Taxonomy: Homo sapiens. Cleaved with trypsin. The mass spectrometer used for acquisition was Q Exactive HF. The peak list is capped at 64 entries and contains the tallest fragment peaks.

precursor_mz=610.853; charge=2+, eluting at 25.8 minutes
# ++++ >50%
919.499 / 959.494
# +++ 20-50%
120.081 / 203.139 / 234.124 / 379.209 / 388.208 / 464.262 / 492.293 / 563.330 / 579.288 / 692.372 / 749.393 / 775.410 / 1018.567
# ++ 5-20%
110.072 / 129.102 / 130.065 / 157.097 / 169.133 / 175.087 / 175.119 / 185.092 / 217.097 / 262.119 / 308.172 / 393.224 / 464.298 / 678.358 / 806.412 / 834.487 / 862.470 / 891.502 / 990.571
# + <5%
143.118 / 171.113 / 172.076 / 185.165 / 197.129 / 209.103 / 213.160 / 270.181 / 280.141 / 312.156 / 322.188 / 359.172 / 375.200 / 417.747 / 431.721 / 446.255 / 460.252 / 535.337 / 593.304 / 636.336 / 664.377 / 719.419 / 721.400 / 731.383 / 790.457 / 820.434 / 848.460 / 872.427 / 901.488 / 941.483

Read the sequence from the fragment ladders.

The precursor sits at m/z 610.853 with charge 2+, so the neutral mass is 1219.691 Da.

For the b series, read from the N-terminus and start from a proton (1.007):
b2 171.113: +170.106 = perhaps A + V, or G + L/I (order unknown)
b3 308.172: +137.059 = H
b4 379.209: +71.037 = A
b5 492.293: +113.084 = L/I
b6 563.330: +71.037 = A
b7 692.372: +129.042 = E
b8 749.393: +57.021 = G
b9 862.470: +113.077 = L/I
b10 919.499: +57.029 = G
b11 1018.567: +99.068 = V
The gap from the last b ion to the whole peptide (MH+, less water) is 184.12, which corresponds to perhaps A + L/I (order unknown)

The steps fix [gap 170.106]HALAEGLGV[gap 184.12], where a mass stands for residues that they leave open. I and L are not distinguished.

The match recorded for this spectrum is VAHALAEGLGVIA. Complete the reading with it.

170.106 Da is VA, whose residues add up to 170.106.
184.12 Da is IA, whose residues add up to 184.121.
Peptide mass: 1219.692 Da (calculated).

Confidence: 99%
Fragment ions:
mz,ion
110.072,immonium H
129.102,internal GV-CO
143.118,a2
157.097,internal GV
171.113,b2
185.165,internal VI-CO
203.139,y2
209.103,internal AH
213.160,internal VI
270.181,internal LGV
280.141,internal AHA
308.172,b3
322.188,internal HAL
375.200,b8^2+
379.209,b4
393.224,internal AHAL
460.252,b10^2+
464.298,a5
492.293,b5
535.337,a6
563.330,b6
664.377,a7
692.372,b7
721.400,a8
731.383,b8-H2O
749.393,b8
834.487,a9
862.470,b9
891.502,a10
901.488,b10-H2O
919.499,b10
990.571,a11
1018.567,b11